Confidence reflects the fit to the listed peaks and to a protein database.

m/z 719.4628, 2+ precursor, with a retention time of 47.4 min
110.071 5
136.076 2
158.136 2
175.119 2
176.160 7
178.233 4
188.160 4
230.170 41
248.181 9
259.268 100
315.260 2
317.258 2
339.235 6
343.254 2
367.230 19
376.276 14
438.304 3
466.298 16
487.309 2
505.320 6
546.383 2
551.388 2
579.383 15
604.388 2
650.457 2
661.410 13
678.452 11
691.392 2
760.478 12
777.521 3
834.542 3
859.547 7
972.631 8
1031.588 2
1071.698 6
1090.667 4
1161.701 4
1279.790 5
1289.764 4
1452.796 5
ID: (tmt)-HVLVVGVEK(tmt) (99%)
PTMs: a TMT 6/10/11-plex tag on the N-terminus and a TMT 6/10/11-plex tag on K9; Bonds covered: 8 of 8; Protein: Beta-ketoacyl-[acyl-carrier-protein] synthase III 1 (fabHA, O34746); Residues: 133-141; Taxon: Bacillus subtilis; Order not shown by the fragments: none
Fragment ions: 110.071 imm H, 230.170 cleaved tag, 339.235 a1, 367.230 b1, 376.276 y1, 438.304 a2, 466.298 b2, 487.309 y2-18, 505.320 y2, 551.388 a3, 579.383 b3, 604.388 y3, 650.457 a4, 661.410 y4, 678.452 b4, 760.478 y5, 777.521 b5, 834.542 b6, 859.547 y6, 972.631 y7, 1071.698 y8

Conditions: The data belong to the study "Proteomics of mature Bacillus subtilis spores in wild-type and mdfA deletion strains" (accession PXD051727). Organism of origin: Bacillus subtilis PY79. Sample details: strain: PY79; material: mature spores; extract: high pH reversed-phase peptide fraction; fraction: 5. The peptides come from proteins digested with trypsin. Acquisition instrument: Orbitrap Fusion.